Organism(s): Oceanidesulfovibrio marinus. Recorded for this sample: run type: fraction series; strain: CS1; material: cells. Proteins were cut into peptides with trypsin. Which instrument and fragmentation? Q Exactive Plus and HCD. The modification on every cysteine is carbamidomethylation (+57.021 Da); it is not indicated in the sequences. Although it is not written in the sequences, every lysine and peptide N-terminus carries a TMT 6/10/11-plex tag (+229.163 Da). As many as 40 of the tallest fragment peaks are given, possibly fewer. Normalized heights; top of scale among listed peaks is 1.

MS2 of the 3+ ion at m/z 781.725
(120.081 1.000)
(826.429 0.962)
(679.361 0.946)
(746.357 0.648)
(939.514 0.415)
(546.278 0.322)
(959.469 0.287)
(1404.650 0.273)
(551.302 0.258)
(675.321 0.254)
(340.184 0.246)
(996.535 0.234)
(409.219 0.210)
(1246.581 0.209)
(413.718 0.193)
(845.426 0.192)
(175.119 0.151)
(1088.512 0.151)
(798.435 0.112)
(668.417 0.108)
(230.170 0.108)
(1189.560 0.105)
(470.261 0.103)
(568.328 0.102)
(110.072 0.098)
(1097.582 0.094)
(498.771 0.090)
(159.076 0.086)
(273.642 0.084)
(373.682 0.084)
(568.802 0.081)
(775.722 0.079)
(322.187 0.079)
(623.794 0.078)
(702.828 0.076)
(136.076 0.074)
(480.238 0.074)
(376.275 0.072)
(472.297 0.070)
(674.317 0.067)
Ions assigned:
- y1+, 175.12
- y2+, 322.19
- y3+, 409.22
- y4+, 546.28
- y4++, 273.64
- y5+, 675.32
- y6+, 746.36
- y6++, 373.68
- y7+, 845.43
- y8+, 959.47
- y8++, 480.24
- y9+, 1088.51
- y10+, 1189.56
- y11+, 1246.58
- y11++, 623.79
- y12++, 674.32
- y13+, 1404.65
- y13++, 702.83
- b3+, 551.30
- b4+, 679.36
- b5+, 826.43
- b6+, 939.51
- b7+, 996.54
- b8+, 1097.58
- a5+, 798.44
- precursor-H2O+++, 775.72
- internal GT, 159.08
- imm H, 110.07
- imm F, 120.08
- imm Y, 136.08
- whole tag, 230.17
Sequence: TGYQFLGTGTENVAEHSFR (99%)
Mods: only the fixed ones
Calculated monoisotopic mass: 2342.1494 Da
Bond coverage: 16 of 18
From protein: 5'-deoxynucleotidase (DQK91_00185, A0A6P1ZMX5)
Position in protein: 34-52
Organism: Oceanidesulfovibrio marinus
Neutral mass: 2342.153 Da
Residues whose order the peaks leave open: T1-Y3